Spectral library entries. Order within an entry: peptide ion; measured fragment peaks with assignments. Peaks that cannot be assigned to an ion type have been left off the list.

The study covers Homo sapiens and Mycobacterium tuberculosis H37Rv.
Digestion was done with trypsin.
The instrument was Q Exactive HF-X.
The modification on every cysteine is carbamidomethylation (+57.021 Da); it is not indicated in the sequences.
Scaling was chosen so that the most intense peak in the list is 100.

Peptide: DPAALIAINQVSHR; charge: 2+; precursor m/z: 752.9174
101.071 ... 18 (Imm-Q)
110.071 ... 15 (Imm-H)
158.092 ... 11 (y1-NH3)
169.097 ... 14 (internal PA)
175.119 ... 29 (y1)
185.091 ... 13 (a2)
213.087 ... 10 (b2)
240.134 ... 14 (internal PAA)
284.123 ... 45 (b3)
327.165 ... 10 (a4)
353.218 ... 11 (internal PAAL)
355.160 ... 71 (b4)
440.250 ... 13 (a5)
468.245 ... 53 (b5)
581.331 ... 23 (b6)
740.379 ... 25 (y6)
853.466 ... 39 (y7)
924.500 ... 100 (y8)
1037.586 ... 73 (y9)
1150.666 ... 39 (y10)
1221.698 ... 14 (y11)
Reliability: 99%